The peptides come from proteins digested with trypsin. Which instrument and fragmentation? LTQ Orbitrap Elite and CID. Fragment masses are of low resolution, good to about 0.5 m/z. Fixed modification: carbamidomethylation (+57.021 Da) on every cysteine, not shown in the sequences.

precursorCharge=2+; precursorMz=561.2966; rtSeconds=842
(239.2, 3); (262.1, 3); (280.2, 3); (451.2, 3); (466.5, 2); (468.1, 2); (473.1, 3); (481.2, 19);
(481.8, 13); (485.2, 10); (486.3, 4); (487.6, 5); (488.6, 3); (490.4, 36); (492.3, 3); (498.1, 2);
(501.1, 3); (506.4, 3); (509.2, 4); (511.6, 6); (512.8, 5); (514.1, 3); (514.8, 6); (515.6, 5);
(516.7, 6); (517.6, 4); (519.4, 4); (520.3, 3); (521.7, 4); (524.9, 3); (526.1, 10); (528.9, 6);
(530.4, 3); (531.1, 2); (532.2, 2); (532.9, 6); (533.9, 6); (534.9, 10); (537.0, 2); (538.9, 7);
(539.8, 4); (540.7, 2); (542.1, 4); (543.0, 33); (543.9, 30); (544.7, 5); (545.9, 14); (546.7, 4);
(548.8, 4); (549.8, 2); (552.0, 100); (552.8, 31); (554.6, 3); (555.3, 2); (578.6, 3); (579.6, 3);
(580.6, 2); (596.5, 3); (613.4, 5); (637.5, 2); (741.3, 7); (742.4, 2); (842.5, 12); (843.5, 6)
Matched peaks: y3 +FYR = 485.2; y4 +K = 613.4; y5 +Q = 741.3; y6 +T = 842.5; y7^2 +H = 490.4; y8^2 +A = 526.1; b3 +AAH = 280.2; b5 +TQ = 509.2; b6 +K = 637.5; b3-18 = 262.1; a5 or y7-18^2 = 481.2; precursor-18^2 = 552.0; y3+i = 486.3; y5+i = 742.4; y6+i = 843.5
Plausible peptides:
- AAHTQKFYR (99%)
Elemental formula: C51H76N16O13; Error: +0.8 ppm; Intensity explained: 44%; Precursor neutral mass: 1120.579 Da; Residues the ladder does not order: F7-R9